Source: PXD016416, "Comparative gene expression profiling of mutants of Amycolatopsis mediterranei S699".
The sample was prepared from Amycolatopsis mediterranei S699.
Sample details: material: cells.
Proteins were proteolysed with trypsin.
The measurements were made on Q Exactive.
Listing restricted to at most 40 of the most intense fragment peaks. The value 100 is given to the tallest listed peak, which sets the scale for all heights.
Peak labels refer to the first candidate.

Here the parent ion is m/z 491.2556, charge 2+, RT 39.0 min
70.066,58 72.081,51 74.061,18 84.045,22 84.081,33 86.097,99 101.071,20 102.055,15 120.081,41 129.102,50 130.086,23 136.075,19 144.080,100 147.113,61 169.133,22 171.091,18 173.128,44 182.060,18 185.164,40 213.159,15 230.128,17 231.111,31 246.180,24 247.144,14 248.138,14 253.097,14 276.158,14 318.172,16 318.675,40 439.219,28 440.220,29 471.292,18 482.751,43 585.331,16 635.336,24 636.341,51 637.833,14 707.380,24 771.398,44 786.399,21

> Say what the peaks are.
147.113 y1+ +K; 276.158 y2+ +E; 439.219 y3+ +Y; 635.336 y5+ +PV; 318.172 y5++; 129.102 y1-H2O+; 130.086 y1-NH3+; 101.071 a1+; 248.138 a2+; 482.751 prec-NH3++; 70.066 imm P; 72.081 imm V; 84.045 imm E-H2O; 84.081 imm K-NH3; 102.055 imm E; 120.081 imm F; 136.075 imm Y

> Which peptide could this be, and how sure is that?
1) QFAPVYEK [high, 99%]

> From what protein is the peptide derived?
Thioredoxin (RAM_13540, A0A9R0NV65), residues 35 to 42.

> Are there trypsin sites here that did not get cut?
Zero missed sites.

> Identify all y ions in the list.
y1, y2, y3 and y5.